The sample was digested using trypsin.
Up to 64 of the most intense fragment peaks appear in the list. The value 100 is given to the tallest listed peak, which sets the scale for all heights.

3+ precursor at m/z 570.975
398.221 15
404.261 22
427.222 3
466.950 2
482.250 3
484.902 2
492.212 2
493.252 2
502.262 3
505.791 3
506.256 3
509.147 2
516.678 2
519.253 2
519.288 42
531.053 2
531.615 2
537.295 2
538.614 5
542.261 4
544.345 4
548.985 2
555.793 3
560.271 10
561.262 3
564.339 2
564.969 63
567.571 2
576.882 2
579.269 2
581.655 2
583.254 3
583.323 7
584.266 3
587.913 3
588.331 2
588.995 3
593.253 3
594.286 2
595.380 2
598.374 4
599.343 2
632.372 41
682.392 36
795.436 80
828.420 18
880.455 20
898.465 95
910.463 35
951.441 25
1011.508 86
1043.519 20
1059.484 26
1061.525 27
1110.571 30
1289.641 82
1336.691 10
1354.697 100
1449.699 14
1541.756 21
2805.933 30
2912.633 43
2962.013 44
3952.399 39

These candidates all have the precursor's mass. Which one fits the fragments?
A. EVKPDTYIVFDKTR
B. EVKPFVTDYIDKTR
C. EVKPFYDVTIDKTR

Final answer: B, EVKPFVTDYIDKTR.

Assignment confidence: 99%
Peak labels:
y6²⁺	398.221
y3	404.261
y4-NH3	502.262
y8²⁺	506.256
y4	519.288
y9²⁺	555.793
int(PFVTD)	560.271
parent-H2O³⁺	564.969
b5-H2O	583.323
y5	632.372
b6-H2O	682.392
y6	795.436
b8-H2O	898.465
y7	910.463
y8	1011.508
b9-H2O	1061.525
y9	1110.571
b11-H2O	1289.641
y11-H2O	1336.691
y11	1354.697